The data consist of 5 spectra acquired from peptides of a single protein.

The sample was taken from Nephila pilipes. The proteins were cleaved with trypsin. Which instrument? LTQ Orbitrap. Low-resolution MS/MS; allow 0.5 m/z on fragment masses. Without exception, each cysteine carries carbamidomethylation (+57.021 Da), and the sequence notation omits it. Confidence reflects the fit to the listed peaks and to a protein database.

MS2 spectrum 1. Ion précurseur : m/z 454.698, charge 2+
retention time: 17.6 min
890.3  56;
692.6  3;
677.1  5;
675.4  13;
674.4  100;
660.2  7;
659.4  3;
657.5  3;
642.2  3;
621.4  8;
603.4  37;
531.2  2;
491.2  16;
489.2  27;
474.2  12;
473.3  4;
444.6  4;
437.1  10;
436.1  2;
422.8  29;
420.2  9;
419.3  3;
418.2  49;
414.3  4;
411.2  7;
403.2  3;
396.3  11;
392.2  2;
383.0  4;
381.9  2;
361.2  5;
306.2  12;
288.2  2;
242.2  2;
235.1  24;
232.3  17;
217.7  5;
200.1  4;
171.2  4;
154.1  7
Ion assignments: y2+ = 232.3, b2+ = 235.1, b3-H2O+ = 288.2, b3+ = 306.2, y3+ = 361.2, a4+ = 392.2, b4-NH3+ = 403.2, y8++ = 411.2, y4+ = 418.2, y4+ isotope = 419.3, b4+ = 420.2, b5-H2O+ = 473.3, b5-NH3+ = 474.2, y5+ = 489.2, b5+ = 491.2, b6-NH3+ = 531.2, y6+ = 603.4, b7-NH3+ = 660.2, y7+ = 674.4, y7+ isotope = 675.4, b7+ = 677.1
Peptide call: SM[+15.9949]ANAGEGR
Probability correct: 99%

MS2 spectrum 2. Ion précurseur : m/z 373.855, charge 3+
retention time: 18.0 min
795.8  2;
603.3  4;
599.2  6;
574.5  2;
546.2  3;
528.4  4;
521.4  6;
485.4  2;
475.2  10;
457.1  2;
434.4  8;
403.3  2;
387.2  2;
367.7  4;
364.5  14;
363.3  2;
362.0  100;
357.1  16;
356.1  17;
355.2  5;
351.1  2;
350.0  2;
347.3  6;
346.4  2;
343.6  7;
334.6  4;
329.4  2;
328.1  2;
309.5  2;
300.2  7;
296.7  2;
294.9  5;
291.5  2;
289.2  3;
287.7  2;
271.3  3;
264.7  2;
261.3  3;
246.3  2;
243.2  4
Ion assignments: y2+ = 246.3, y5++ = 261.3, b5++ = 264.7, y3+ = 347.3, y4+ = 434.4, y9++ = 475.2, y5+ = 521.4, b5+ = 528.4
Peptide call: GNRAEASSTAR
Probability correct: 99%

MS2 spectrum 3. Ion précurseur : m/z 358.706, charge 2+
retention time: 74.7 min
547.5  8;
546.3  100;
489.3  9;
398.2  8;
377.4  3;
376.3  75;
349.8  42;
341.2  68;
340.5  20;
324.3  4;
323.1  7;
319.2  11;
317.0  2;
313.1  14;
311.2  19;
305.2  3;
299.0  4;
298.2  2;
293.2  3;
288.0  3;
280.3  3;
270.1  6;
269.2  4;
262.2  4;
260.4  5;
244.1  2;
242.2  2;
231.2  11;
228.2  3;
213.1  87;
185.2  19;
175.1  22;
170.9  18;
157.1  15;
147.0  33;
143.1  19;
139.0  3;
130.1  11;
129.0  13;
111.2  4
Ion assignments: a2+ = 143.1, y1-H2O+ = 157.1, y1+ = 175.1, b3+ = 228.2, y2-H2O+ = 244.1, y2+ = 262.2, y3+ = 319.2, b4+ = 341.2, precursor-H2O++ = 349.8, y4+ = 376.3, y4+ isotope = 377.4, b5+ = 398.2, y5+ = 489.3, y6+ = 546.3, y6+ isotope = 547.5
Peptide call: GIGLGGSR
Probability correct: 99%

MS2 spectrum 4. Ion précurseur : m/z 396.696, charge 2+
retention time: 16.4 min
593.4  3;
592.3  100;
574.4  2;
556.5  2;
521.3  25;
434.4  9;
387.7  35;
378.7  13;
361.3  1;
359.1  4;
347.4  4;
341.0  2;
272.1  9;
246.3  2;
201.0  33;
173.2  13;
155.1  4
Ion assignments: a2+ = 173.2, b2+ = 201.0, y2+ = 246.3, b3+ = 272.1, y3+ = 347.4, b4+ = 359.1, precursor-H2O++ = 387.7, y4+ = 434.4, y5+ = 521.3, y6-H2O+ = 574.4, y6+ = 592.3, y6+ isotope = 593.4
Peptide call: AEASSTAR
Probability correct: 99%

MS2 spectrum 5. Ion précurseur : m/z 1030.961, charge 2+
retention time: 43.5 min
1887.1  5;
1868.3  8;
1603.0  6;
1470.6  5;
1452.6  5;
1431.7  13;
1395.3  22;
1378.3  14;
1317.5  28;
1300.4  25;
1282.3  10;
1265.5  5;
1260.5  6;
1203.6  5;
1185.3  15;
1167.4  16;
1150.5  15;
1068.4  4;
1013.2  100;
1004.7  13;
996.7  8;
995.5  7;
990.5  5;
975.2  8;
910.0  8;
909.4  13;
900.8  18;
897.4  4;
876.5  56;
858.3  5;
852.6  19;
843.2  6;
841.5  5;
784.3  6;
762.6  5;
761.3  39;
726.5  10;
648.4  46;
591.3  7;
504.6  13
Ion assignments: y7+ = 591.3, y8+ = 648.4, y9+ = 761.3, b8-NH3+ = 784.3, y20++ = 852.6, y10+ = 876.5, b10-H2O+ = 897.4, y21-H2O++ or y21-NH3++ = 900.8, y21++ = 909.4, b12-H2O+ = 1068.4, b13-H2O+ = 1167.4, b13+ = 1185.3, y14+ = 1203.6, y15+ = 1260.5, b14-H2O+ = 1282.3, b14+ = 1300.4, y16+ = 1317.5, y17+ = 1431.7, b16-H2O+ = 1452.6, b16+ = 1470.6
Peptide call: GWNTGNNGGGNGVDLGSGSGGAR
Probability correct: 99%

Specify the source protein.
Uncharacterized protein (NPIL_72661, A0A8X6MMH5).

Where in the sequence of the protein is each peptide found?
GWNTGNNGGGNGVDLGSGSGGAR (413-435), GIGLGGSR (714-721), SMANAGEGR (798-806), GNRAEASSTAR (845-855), AEASSTAR (848-855).

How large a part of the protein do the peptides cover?
Of the 1142 residues in the protein, the peptides cover 51, or 4%.